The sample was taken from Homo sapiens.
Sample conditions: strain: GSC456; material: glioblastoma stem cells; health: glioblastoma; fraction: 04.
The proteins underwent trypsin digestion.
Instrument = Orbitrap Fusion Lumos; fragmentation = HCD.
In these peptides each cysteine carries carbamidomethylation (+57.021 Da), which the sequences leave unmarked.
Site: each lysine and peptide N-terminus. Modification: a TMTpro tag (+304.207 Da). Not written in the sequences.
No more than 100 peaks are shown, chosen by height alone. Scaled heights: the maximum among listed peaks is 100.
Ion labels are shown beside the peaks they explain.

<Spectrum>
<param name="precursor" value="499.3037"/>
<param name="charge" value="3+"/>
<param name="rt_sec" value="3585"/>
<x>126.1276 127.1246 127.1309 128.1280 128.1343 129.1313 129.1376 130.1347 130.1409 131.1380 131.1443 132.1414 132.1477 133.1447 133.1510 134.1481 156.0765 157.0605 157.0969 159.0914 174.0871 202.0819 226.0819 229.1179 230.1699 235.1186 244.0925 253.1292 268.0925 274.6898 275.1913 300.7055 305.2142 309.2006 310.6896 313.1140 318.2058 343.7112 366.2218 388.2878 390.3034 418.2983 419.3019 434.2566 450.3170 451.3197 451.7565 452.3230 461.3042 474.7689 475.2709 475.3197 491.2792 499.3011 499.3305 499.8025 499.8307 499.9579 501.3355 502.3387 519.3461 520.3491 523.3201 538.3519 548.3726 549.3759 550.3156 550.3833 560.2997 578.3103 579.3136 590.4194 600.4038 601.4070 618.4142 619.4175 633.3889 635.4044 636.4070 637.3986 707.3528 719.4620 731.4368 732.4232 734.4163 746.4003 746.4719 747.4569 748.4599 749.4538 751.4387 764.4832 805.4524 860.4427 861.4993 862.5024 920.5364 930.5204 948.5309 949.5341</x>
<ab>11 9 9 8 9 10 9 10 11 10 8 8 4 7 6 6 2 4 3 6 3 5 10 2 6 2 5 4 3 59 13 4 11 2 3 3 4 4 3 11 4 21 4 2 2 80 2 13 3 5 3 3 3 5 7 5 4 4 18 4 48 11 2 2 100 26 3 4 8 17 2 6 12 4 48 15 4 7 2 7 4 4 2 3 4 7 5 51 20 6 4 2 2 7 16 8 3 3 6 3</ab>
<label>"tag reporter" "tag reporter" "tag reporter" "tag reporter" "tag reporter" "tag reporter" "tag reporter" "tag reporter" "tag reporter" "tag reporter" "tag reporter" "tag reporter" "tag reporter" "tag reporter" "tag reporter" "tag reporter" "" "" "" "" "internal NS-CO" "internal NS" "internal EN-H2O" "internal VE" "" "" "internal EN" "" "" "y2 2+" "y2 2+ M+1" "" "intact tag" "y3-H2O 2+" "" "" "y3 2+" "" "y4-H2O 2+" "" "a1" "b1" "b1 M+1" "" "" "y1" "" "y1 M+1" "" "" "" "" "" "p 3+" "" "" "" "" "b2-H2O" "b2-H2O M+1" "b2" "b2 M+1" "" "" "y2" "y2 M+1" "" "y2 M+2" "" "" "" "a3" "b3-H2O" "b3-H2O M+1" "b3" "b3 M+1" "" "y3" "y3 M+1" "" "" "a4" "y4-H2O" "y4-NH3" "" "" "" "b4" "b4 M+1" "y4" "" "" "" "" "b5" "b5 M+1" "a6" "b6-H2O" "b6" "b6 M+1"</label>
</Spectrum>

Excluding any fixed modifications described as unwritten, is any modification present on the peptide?
None to report.

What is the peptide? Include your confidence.
1) LTVENSPK: very high, 99%

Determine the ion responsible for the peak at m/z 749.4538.
That's y4 at m/z 749.4538, in other words the last 4 residues (NSPK), charge 1+.